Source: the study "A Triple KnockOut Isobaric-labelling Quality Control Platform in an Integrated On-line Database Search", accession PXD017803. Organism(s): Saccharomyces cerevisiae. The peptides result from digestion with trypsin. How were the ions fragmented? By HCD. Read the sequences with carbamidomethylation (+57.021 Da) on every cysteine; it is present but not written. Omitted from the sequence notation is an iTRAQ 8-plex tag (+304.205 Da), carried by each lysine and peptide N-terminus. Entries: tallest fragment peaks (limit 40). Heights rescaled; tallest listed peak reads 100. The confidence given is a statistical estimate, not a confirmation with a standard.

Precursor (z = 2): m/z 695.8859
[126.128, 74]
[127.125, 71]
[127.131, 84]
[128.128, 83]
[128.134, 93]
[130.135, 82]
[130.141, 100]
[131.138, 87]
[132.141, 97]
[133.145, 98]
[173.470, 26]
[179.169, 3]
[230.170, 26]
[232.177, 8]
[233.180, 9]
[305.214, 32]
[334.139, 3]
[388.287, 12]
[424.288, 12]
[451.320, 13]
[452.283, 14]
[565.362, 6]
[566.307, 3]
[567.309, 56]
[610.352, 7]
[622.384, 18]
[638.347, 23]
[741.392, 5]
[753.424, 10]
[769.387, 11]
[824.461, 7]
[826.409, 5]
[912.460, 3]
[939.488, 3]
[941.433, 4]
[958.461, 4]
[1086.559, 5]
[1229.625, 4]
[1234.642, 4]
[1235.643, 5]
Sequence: FDAMGNK, probability 99%
Calculated monoisotopic mass: 1389.7536 Da
Mass error: +2.6 ppm
Intensity explained: 18%
Cleavages seen: 6 of 6
Neutral mass: 1389.757 Da
Peak identities: 305.214 -> tag ion | 424.288 -> a1 | 451.320 -> y1 | 452.283 -> b1 | 565.362 -> y2 | 567.309 -> b2 | 610.352 -> a3 | 622.384 -> y3 | 638.347 -> b3 | 741.392 -> a4 | 753.424 -> y4 | 769.387 -> b4 | 824.461 -> y5 | 826.409 -> b5 | 939.488 -> y6